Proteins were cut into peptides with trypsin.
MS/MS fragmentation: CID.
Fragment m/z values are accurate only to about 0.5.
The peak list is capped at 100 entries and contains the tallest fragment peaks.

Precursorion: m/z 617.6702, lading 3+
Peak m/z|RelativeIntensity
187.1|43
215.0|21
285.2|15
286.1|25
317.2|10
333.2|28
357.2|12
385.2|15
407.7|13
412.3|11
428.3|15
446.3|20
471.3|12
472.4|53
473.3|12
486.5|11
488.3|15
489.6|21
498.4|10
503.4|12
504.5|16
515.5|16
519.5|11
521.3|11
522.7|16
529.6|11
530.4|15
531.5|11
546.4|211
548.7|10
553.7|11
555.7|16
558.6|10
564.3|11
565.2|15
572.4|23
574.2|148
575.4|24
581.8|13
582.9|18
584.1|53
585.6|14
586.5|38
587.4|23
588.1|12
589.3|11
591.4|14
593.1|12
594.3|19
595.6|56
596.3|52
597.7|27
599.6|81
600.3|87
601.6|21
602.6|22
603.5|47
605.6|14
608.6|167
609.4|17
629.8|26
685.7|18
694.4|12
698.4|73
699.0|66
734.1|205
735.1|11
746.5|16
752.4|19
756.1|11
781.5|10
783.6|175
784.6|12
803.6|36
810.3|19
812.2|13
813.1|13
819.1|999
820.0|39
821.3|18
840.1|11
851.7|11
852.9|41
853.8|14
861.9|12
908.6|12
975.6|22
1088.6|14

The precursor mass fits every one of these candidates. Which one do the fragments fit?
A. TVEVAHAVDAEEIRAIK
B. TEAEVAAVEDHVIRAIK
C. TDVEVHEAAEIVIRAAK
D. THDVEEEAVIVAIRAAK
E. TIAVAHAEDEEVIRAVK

E
The b and y ion matches total 4 for A, 4 for B, 7 for C, 7 for D and 22 for E.

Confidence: near certain
Peaks accounted for: 819.1 is y15(2+), 546.4 is y15(3+), 734.1 is y13(2+), 783.6 is y14(2+), 698.4 is y12(2+), 472.4 is y8(2+), 187.1 is a2, 852.9 is b16(2+), 586.5 is y5, 803.6 is b15(2+), 629.8 is y11(2+), 286.1 is b3, 215.0 is b2